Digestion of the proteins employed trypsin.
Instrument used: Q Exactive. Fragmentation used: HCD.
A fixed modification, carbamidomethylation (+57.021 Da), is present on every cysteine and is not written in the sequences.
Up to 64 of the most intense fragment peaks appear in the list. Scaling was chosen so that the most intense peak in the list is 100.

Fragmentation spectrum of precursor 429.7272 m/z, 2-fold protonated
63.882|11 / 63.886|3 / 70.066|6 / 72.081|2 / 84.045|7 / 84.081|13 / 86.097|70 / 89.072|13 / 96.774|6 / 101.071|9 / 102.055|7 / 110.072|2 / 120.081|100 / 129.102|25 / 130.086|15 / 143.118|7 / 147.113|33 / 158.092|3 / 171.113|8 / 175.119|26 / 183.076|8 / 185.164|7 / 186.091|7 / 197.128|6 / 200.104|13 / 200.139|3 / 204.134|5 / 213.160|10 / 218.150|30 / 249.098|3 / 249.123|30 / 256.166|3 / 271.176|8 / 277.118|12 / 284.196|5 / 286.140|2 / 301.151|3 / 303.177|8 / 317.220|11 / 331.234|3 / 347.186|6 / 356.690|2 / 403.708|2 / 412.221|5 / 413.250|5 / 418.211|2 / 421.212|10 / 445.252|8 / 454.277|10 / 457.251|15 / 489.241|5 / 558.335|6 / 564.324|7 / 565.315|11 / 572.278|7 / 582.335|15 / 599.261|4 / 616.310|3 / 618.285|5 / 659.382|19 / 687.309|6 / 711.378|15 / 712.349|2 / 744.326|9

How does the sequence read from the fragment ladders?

The precursor ion at m/z 429.7272 carries charge 2+, so its neutral mass is 857.440 Da.

y series (read from the C-terminus; start 19.018, water plus a proton):
y1 147.113: +128.095 = K
y3 317.220: +170.107 = possibly A + V, or G + L/I
y4 454.277: +137.057 = H
y5 582.335: +128.058 = Q
y6 711.378: +129.043 = E
Final y -> MH+: 147.07 = F

b ladder as read from the N-terminus, with a proton (1.007) as the base:
b2 277.118: +276.111 = possibly E + F
b 599.261: +322.143 = a gap, not read here
Mass difference, last b ion to MH+ minus H2O: 241.18 = possibly K + L/I

The complement of y 317.220 lies 57.03 from b 599.261: G
The complement of y 147.113 lies 113.08 from b 599.261: L/I

The spectrum matches FEQHGIK, whose calculated mass is 857.440 Da. Telling L from I takes more than these masses.

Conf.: secure, 99%
Identified fragments: 147.11 is y1 | 317.22 is y3 | 454.28 is y4 | 582.34 is y5 | 711.38 is y6 | 277.12 is b2 | 599.26 is b5 | 129.10 is y1-H2O | 130.09 is y1-NH3 | 565.32 is y5-NH3 | 347.19 is y6-H2O²⁺ | 249.12 is a2 | 421.21 is precursor-NH3²⁺ | 143.12 is internal GI-CO | 171.11 is internal GI | 84.05 is immonium E-H2O | 84.08 is immonium K-NH3 | 86.10 is immonium L/I | 101.07 is immonium Q | 102.06 is immonium E | 110.07 is immonium H | 120.08 is immonium F